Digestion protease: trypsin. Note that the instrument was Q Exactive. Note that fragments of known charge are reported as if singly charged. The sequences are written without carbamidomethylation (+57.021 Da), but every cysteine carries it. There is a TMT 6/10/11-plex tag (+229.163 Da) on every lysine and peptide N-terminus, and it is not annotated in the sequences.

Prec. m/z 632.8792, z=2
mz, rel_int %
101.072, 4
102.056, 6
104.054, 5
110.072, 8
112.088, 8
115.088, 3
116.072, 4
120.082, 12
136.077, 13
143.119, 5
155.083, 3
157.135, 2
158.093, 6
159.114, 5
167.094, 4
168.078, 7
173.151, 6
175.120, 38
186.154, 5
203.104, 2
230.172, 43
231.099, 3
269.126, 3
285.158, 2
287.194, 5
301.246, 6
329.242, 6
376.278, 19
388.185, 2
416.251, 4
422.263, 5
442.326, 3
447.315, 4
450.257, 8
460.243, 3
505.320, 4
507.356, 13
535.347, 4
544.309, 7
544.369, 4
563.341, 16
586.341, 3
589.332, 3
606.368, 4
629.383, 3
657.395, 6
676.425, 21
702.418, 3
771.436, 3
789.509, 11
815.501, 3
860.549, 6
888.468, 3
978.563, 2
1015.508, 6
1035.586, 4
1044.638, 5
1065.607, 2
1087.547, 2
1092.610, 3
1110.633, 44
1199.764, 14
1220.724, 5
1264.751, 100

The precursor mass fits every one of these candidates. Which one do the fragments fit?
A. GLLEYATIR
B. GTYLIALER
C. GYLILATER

Best fit: C

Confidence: 99%
Identified fragments:
| m/z | ion |
|---|---|
| 175.120 | y1 |
| 589.332 | y5 |
| 702.418 | y6 |
| 815.501 | y7 |
| 978.563 | y8 |
| 287.194 | b1 |
| 450.257 | b2 |
| 563.341 | b3 |
| 676.425 | b4 |
| 789.509 | b5 |
| 860.549 | b6 |
| 158.093 | y1-17 |
| 388.185 | y3-17 |
| 422.263 | a2 |
| 535.347 | a3 |
| 1264.751 | p |
| 102.056 | imm. E |
| 112.088 | imm. R-17 |
| 136.077 | imm. Y |
| 230.172 | cleaved tag |